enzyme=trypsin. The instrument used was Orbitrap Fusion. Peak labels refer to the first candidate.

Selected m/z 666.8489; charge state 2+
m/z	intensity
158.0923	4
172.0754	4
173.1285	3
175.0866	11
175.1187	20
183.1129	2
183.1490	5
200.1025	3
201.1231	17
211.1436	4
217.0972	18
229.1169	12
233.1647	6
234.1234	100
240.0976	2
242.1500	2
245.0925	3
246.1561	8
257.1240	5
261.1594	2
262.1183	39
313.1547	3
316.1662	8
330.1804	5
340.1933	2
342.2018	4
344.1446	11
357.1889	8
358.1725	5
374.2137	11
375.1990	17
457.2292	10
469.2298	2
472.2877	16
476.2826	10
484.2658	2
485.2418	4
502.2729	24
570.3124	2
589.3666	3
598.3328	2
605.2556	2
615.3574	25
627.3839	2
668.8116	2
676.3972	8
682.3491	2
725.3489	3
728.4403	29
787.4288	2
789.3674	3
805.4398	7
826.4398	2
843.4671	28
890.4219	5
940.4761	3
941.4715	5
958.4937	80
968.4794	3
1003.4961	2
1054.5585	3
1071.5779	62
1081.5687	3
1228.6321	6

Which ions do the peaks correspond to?
175.1187 [y1 +R], 246.1561 [y2 +A], 374.2137 [y3 +Q], 502.2729 [y4 +Q], 615.3574 [y5 +L], 728.4403 [y6 +L], 843.4671 [y7 +D], 958.4937 [y8 +D], 1071.5779 [y9 +I], 262.1183 [b2 +NF], 375.1990 [b3 +I], 605.2556 [b5 +DD], 158.0923 [y1-NH3], 484.2658 [y4-H2O], 485.2418 [y4-NH3], 598.3328 [y5-NH3], 826.4398 [y7-NH3], 940.4761 [y8-H2O], 1054.5585 [y9-NH3], 245.0925 [b2-NH3], 357.1889 [b3-H2O], 358.1725 [b3-NH3], 941.4715 [b8-H2O], 234.1234 [a2], 200.1025 [int(QA)], 233.1647 [int(FI-CO)], 242.1500 [int(LQ)], 257.1240 [int(QQ)], 261.1594 [int(FI)], 344.1446 [int(IDD)]

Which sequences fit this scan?
NFIDDLLQQAR (secure)
Likely also present: DLLDIKPLGKPVPIEEVESITSIR, charge 4, m/z 666.13; its peaks: 229.1169 [b2], 342.2018 [b3], 457.2292 [b4], 476.2826 [y4], 570.3124 [b5], 589.3666 [y5], 676.3972 [y6], 805.4398 [y7]